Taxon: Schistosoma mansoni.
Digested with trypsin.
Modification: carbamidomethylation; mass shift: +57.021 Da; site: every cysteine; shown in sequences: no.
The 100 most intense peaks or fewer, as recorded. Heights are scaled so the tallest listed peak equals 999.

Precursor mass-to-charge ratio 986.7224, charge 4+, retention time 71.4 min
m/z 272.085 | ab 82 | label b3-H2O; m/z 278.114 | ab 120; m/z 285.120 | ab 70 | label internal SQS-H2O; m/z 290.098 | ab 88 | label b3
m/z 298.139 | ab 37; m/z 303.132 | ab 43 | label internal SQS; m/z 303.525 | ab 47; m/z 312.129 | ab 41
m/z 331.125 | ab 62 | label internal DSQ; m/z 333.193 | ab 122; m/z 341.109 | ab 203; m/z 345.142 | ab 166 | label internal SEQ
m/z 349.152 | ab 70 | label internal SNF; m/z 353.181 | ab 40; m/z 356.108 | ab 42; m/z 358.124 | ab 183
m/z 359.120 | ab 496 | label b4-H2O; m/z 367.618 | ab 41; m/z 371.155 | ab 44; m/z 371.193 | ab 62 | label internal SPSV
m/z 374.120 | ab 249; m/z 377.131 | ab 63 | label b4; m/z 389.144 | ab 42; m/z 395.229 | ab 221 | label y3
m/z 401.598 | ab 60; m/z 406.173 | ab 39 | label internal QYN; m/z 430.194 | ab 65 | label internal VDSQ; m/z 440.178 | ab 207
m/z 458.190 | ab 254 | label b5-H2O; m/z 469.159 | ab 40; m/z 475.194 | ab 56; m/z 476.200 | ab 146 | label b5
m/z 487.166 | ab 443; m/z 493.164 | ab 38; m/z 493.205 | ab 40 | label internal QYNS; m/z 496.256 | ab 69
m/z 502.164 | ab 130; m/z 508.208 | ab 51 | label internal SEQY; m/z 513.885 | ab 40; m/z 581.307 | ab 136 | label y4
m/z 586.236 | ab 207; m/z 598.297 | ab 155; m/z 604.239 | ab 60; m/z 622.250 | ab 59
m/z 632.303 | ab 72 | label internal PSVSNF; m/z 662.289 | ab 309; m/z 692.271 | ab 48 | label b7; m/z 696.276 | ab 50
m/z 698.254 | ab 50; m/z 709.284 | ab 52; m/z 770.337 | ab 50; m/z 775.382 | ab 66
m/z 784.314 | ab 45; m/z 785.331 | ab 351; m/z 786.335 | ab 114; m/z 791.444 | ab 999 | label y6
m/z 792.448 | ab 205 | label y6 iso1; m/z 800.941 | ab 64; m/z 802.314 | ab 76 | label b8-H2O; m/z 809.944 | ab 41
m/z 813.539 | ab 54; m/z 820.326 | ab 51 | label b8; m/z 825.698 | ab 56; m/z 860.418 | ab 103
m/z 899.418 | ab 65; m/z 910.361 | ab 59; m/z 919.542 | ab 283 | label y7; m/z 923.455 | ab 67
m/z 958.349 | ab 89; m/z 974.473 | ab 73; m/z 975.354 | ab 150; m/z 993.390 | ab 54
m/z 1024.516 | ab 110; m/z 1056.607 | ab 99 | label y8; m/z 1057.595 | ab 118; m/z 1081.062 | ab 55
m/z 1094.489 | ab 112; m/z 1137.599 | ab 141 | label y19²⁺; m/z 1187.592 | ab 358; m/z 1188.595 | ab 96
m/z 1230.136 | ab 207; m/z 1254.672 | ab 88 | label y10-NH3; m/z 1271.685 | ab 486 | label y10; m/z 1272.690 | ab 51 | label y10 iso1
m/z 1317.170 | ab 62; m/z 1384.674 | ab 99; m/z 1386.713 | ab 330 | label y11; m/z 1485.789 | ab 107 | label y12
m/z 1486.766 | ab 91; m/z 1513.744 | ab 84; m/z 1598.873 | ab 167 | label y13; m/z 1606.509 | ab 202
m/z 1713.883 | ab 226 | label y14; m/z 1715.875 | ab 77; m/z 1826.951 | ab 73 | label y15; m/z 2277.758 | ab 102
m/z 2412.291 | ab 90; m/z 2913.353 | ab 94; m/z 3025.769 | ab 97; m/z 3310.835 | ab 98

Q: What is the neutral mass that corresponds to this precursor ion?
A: 3942.860 Da; that is (m/z − 1.00728) times 4.

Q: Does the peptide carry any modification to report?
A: None to report.

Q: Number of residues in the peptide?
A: Number of residues: 35.

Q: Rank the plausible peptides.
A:
#1 SDSSVSEQYNSQSSPSVSNFLDIVDSQHKPLWFTK 99%

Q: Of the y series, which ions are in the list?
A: y3, y4, y6, y7, y8, y10, y11, y12, y13, y14, y15 and y19.

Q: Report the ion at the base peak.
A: m/z 791.444 is assigned as y6, that is, the last 6 residues (PLWFTK), charge 1+.

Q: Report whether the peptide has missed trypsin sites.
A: There are none.